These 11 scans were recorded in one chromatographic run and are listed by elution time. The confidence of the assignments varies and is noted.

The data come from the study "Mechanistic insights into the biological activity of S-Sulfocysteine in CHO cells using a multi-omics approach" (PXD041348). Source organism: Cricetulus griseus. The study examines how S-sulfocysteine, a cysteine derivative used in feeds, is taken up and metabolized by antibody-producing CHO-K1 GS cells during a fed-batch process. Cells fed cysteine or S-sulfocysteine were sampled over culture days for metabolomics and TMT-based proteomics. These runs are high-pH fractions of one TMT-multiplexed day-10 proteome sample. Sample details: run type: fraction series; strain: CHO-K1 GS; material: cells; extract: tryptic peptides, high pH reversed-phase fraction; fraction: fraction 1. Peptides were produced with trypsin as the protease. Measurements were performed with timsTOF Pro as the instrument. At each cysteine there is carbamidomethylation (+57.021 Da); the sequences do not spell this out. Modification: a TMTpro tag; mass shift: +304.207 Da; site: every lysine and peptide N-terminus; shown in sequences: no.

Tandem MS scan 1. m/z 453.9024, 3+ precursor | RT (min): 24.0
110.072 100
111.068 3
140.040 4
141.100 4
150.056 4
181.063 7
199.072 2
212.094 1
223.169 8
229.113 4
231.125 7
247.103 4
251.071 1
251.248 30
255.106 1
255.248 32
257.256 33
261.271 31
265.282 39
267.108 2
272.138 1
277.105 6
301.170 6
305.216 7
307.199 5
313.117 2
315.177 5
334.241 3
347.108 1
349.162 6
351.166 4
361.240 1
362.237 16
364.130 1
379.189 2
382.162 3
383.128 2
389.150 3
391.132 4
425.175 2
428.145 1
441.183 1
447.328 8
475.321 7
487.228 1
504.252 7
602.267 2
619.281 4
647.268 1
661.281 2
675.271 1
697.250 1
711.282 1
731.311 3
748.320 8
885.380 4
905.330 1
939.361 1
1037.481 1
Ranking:
1. GIHEDSQNR 0.80
2. another sequence or form 0.20
Neutral mass: 1358.685 Da
Labelled peaks: y4+ at 504.25 | y5+ +D at 619.28 | y6+ +E at 748.32 | y7+ +H at 885.38 | b1+ +G at 362.24 | b2+ +I at 475.32 | y2-NH3+ at 272.14 | y4-NH3+ at 487.23 | a1+ at 334.24 | a2+ at 447.33 | H immonium at 110.07 | whole tag at 305.22

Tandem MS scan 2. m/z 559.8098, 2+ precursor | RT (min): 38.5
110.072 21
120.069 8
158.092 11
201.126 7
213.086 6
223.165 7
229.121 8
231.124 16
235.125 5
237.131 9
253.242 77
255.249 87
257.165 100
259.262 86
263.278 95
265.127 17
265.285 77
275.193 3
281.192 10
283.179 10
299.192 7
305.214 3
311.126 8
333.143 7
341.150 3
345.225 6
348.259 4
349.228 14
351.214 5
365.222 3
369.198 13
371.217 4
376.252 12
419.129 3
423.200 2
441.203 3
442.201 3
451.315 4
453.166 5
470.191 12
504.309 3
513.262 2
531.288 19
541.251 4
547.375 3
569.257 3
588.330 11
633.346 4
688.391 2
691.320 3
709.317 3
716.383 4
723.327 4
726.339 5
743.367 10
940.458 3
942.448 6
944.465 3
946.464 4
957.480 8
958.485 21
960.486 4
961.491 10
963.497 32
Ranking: no peptide assigned
Neutral mass: 1117.605 Da

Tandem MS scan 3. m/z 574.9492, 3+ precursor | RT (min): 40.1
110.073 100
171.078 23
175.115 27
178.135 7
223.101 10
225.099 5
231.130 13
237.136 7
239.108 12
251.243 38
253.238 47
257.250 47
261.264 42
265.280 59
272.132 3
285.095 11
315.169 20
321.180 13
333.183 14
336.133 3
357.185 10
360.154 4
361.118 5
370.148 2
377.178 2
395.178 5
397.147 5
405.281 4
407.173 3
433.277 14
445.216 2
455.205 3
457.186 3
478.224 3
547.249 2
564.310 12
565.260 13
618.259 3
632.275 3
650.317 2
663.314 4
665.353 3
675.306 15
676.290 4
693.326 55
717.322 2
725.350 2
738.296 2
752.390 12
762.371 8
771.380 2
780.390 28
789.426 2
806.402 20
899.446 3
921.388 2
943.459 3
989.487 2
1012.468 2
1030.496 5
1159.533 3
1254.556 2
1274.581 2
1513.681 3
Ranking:
1. QMESHIQSTSDR 0.99
Modifications: only the fixed ones; Neutral mass: 1721.826 Da; Specificity: one end was not made by the enzyme
Labelled peaks: y3+ +SDR at 377.18 | y4+ +T at 478.22 | y5+ +S at 565.26 | y6+ +Q at 693.33 | y7+ +I at 806.40 | y8+ +H at 943.46 | y9+ +S at 1030.50 | y10+ +E at 1159.53 | b1+ +Q at 433.28 | b2+ +M at 564.31 | b4+ +ES at 780.39 | y2-H2O+ at 272.13 | y3-NH3+ at 360.15 | y5-H2O+ at 547.25 | y6-H2O+ at 675.31 | y6-NH3+ at 676.29 | y9-H2O+ at 1012.47 | b4-H2O+ at 762.37 | b5-H2O+ at 899.45 | a1+ at 405.28 | a3+ at 665.35 | a4+ at 752.39 | H immonium at 110.07

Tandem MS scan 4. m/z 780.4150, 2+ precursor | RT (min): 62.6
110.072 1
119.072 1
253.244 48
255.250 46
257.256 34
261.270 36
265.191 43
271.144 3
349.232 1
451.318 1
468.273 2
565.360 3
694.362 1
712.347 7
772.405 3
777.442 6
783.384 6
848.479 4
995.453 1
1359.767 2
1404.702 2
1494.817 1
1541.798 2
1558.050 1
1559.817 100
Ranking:
1. YEDAPDNK 0.85
2. another sequence or form 0.15
Modifications: only the fixed ones; Protein match: DNA repair nuclease/redox regulator APEX1 (APE, Q9Z2J2); Neutral mass: 1558.815 Da; Specificity: one end was not made by the enzyme
Labelled peaks: y1+ +K at 451.32 | y2+ +N at 565.36 | y4+ +PD at 777.44 | y5+ +A at 848.48 | b1+ +Y at 468.27 | b3+ +ED at 712.35 | b4+ +A at 783.38 | b6+ +PD at 995.45 | precursor+ at 1559.82

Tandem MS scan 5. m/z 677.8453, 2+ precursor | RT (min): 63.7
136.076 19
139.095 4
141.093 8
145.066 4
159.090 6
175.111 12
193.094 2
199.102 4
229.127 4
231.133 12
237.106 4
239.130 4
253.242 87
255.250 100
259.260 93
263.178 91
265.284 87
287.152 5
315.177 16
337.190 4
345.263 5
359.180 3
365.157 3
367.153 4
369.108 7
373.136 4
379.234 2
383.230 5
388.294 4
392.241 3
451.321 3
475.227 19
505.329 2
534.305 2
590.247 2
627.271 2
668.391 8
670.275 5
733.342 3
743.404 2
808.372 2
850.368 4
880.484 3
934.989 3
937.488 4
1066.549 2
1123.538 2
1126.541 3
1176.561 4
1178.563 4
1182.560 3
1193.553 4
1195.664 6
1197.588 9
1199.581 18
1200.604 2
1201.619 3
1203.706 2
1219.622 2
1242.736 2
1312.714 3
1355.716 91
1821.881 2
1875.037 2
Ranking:
1. SLYPDGEGGR 0.90
Modifications: only the fixed ones; Neutral mass: 1353.676 Da; Specificity: one end was not made by the enzyme
Labelled peaks: y5+ at 475.23 | y6+ +D at 590.25 | y8+ +YP at 850.37 | b1+ +S at 392.24 | b2+ +L at 505.33 | b3+ +Y at 668.39 | b5+ +PD at 880.48 | b6+ +G at 937.49 | b7+ +E at 1066.55 | b8+ +G at 1123.54 | y7-NH3+ at 670.28 | Y immonium at 136.08

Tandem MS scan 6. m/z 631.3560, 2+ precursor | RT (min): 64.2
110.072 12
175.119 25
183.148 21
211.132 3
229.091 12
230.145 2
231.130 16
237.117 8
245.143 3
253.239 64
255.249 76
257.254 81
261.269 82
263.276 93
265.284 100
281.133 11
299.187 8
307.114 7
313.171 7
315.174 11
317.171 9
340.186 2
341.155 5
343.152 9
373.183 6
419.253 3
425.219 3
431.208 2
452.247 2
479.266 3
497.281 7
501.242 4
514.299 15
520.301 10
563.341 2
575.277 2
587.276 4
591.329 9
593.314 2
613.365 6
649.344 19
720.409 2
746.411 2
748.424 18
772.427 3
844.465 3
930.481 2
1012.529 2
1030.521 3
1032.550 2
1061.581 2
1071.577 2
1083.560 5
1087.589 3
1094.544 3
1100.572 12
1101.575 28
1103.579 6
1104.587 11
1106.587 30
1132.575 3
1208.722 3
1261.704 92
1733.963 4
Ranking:
1. NTEVPLER 0.55
2. another sequence or form 0.45
Neutral mass: 1260.697 Da
Labelled peaks: y1+ +R at 175.12 | y4+ +PLE at 514.30 | y5+ +V at 613.37 | b1+ +N at 419.25 | b2+ +T at 520.30 | b3+ +E at 649.34 | b4+ +V at 748.42 | b7+ +PLE at 1087.59 | y4-NH3+ at 497.28 | precursor+ at 1261.70

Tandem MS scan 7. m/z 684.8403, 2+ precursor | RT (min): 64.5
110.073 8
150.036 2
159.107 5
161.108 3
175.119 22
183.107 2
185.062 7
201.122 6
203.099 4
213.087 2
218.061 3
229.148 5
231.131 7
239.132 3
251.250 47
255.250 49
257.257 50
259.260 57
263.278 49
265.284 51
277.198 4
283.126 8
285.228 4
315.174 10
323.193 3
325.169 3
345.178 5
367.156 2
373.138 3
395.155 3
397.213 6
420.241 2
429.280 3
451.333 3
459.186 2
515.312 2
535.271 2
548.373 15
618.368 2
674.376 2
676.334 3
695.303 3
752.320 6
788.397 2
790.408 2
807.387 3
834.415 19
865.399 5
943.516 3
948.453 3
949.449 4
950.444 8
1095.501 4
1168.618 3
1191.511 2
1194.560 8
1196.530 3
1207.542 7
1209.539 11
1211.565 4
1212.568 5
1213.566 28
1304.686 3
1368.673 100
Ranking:
1. DDCGLTEVR 0.85
2. another sequence or form 0.15
Modifications: only the fixed ones; Protein match: Ribonuclease inhibitor (Rnh1, A0A061IDQ0); Neutral mass: 1367.666 Da; Specificity: one end was not made by the enzyme
Labelled peaks: y1+ +R at 175.12 | y6+ at 674.38 | y7+ +C at 834.42 | y8+ +D at 949.45 | b1+ +D at 420.24 | b2+ +D at 535.27 | b3+ +C at 695.30 | b4+ +G at 752.32 | b5+ +L at 865.40 | b7+ +TE at 1095.50 | b8+ +V at 1194.56 | b6-H2O+ at 948.45 | precursor-NH3++ at 676.33 | precursor+ at 1368.67

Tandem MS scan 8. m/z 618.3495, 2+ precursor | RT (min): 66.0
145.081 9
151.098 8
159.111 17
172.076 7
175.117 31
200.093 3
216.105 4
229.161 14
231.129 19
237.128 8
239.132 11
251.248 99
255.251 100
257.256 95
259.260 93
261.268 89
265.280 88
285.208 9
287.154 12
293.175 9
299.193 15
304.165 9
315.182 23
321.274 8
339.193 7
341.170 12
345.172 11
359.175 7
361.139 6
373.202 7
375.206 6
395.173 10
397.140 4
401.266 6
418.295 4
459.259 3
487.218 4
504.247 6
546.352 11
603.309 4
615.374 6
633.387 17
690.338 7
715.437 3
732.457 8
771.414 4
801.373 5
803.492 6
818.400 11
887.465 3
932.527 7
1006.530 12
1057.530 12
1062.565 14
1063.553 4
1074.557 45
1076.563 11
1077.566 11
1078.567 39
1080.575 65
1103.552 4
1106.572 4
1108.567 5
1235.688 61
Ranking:
1. LQSVAEER 0.90
Modifications: only the fixed ones; Neutral mass: 1234.684 Da; Specificity: one end was not made by the enzyme
Labelled peaks: y1+ +R at 175.12 | y2+ +E at 304.17 | y4+ +AE at 504.25 | y5+ +V at 603.31 | y6+ +S at 690.34 | y7+ +Q at 818.40 | b1+ +L at 418.30 | b2+ +Q at 546.35 | b3+ +S at 633.39 | b4+ +V at 732.46 | b5+ +A at 803.49 | b6+ +E at 932.53 | y4-NH3+ at 487.22 | y7-NH3+ at 801.37 | b3-H2O+ at 615.37 | b4-NH3+ at 715.44 | precursor+ at 1235.69

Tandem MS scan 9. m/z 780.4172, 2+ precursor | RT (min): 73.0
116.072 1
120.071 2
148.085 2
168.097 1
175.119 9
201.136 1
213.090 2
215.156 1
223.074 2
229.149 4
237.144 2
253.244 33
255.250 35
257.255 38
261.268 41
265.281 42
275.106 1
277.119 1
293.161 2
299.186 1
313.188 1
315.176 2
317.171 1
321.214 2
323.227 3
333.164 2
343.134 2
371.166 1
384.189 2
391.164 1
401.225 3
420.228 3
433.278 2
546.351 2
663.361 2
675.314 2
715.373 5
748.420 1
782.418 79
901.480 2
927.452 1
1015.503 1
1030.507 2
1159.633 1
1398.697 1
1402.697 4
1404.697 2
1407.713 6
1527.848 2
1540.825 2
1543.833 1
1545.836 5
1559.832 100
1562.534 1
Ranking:
1. QISPDSGGLPER 0.70
2. another sequence or form 0.30
Neutral mass: 1558.820 Da
Labelled peaks: y1+ +R at 175.12 | y7+ at 715.37 | y9+ +PD at 927.45 | b1+ +Q at 433.28 | b2+ +I at 546.35 | b9+ at 1159.63 | y3-NH3+ at 384.19 | precursor+ at 1559.83

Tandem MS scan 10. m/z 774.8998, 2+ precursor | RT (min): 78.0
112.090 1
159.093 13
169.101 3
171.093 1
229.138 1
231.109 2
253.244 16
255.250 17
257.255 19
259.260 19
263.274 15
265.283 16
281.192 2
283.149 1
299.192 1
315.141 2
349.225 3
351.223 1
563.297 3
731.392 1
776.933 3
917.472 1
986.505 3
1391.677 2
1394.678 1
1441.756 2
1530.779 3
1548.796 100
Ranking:
1. EEPAWVQTER 0.70
2. another sequence or form 0.30
Neutral mass: 1547.785 Da
Labelled peaks: y8+ at 986.51 | b2+ +EE at 563.30 | b4+ +PA at 731.39 | b5+ +W at 917.47 | precursor+ at 1548.80 | W immonium at 159.09

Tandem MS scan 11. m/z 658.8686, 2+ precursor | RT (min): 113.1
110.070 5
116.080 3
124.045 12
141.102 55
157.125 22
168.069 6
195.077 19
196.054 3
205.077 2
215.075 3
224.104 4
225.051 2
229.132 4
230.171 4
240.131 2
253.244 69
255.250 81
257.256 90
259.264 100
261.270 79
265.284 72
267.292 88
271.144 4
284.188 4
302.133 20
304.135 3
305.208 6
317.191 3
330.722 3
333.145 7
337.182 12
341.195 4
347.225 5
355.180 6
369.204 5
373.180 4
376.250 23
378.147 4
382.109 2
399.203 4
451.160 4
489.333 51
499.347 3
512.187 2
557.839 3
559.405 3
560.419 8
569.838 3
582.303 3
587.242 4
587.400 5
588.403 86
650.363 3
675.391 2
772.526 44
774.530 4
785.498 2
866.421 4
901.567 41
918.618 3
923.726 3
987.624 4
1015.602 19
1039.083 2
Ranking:
1. AIVAIENPAD 0.98
Modifications: only the fixed ones; Neutral mass: 1315.723 Da; Specificity: one end was not made by the enzyme
Labelled peaks: y3+ +PAD at 302.13 | b1+ +A at 376.25 | b2+ +I at 489.33 | b3+ +V at 588.40 | b5+ +AI at 772.53 | b6+ +E at 901.57 | b7+ +N at 1015.60 | precursor-NH3++ at 650.36